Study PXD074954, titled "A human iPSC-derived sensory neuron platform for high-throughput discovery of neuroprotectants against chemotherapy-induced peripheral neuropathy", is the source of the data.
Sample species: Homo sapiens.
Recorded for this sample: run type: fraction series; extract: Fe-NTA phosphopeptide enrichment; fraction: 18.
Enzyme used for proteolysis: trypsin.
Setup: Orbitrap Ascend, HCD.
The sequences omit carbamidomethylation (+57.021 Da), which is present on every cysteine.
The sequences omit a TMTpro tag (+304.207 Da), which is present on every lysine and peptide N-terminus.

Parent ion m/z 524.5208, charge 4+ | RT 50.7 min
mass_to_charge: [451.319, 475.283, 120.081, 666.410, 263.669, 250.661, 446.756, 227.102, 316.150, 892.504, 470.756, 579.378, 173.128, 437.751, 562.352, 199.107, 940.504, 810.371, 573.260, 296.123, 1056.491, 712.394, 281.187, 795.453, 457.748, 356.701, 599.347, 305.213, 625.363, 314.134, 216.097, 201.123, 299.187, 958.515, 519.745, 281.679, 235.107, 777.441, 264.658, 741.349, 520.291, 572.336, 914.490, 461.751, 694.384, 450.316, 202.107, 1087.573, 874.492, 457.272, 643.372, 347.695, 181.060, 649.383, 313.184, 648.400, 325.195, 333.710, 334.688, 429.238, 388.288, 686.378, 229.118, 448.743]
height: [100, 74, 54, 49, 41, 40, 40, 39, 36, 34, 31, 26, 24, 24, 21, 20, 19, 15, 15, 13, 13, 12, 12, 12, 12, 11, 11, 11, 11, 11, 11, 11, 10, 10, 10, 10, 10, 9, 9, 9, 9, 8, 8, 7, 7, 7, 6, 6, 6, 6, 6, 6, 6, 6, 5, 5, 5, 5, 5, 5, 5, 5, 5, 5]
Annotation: y1 at 451.32, b2-H3PO4 at 475.28, immonium F at 120.08, y3 at 666.41, y5++ at 446.76, int(PE) at 227.10, int(SLD) at 316.15, y5 at 892.50, y2 at 579.38, int(SL-CO) at 173.13, y5-H2O++ at 437.75, y2-NH3 at 562.35, int(PE-CO) at 199.11, b5-H2O at 810.37, b2 at 573.26, int(PES-H2O) at 296.12, b7 at 1056.49, y4 at 795.45, tag ion at 305.21, int(PES) at 314.13, int(SQ) at 216.10, int(SL) at 201.12, b7-H3PO4 at 958.52, y2-NH3++ at 281.68, y4-H2O at 777.44, b4 at 741.35, y6++ at 520.29, b3-H3PO4 at 572.34, y5-H2O at 874.49, b4-H3PO4 at 643.37, y3-NH3 at 649.38, y3-H2O at 648.40, y3-NH3++ at 325.20, y3++ at 333.71, int(LD) at 229.12
Proposed peptide: TS(+79.97)PASLDFPESQK, 90% or T(+79.97)SPASLDFPESQK, 10%
Mass error: +0.5 ppm; Bonds covered: 8 of 12; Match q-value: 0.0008; Protein's organism: Homo sapiens; Neutral mass: 2094.054 Da